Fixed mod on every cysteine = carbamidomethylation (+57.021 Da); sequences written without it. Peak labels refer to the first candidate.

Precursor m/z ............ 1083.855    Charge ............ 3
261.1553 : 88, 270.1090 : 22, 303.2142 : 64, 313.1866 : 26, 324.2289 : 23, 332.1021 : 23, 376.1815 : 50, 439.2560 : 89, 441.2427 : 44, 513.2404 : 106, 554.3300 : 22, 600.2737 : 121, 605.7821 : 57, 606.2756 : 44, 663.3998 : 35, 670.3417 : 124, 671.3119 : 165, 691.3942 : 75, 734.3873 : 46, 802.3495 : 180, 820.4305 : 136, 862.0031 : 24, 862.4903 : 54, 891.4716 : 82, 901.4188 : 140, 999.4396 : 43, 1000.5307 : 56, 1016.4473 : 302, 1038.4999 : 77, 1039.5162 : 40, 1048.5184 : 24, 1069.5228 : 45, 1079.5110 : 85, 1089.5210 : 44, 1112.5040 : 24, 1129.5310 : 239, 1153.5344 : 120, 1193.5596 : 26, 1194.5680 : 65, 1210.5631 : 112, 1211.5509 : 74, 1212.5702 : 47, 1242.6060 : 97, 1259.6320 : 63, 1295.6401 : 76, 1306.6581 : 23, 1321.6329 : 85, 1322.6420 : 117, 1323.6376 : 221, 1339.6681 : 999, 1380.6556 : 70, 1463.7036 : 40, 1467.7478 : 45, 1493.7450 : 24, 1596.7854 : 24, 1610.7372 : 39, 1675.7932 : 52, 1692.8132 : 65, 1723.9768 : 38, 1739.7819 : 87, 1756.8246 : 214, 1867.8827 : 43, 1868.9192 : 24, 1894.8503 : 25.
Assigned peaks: nothing assigned
Best candidate: none found

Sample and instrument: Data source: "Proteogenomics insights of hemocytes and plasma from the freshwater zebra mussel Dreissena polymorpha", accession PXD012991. The sample derives from Dreissena polymorpha. Cleaved with trypsin. Note that the instrument was Q Exactive.